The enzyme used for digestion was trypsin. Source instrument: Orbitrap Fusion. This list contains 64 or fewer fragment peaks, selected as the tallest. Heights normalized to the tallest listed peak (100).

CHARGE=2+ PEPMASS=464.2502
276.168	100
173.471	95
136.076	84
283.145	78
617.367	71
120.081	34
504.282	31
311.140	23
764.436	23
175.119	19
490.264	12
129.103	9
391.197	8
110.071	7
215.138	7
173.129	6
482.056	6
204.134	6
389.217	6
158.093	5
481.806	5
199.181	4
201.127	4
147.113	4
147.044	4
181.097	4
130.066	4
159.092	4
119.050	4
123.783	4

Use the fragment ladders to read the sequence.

For precursor m/z 464.2502 and charge 2+: neutral mass 926.486 Da.

Here is the y series, read from the C-terminus and starting from water plus a proton (19.018):
y1 175.119: +156.101 = R
y2 276.168: +101.049 = T
y3 391.197: +115.029 = D
y4 504.282: +113.085 = L/I
y5 617.367: +113.085 = L/I
y6 764.436: +147.069 = F
MH+ - last y ion: 163.06 = Y

Spectrum assigned to YFILDTR (calc. 926.486 Da). Note that the steps do not separate L from I.

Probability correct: 99%
What each peak is:
  175.12 y1+
  276.17 y2+
  391.20 y3+
  504.28 y4+
  617.37 y5+
  764.44 y6+
  311.14 b2+
  158.09 y1-NH3+
  283.15 a2+
  120.08 imm. F
  136.08 imm. Y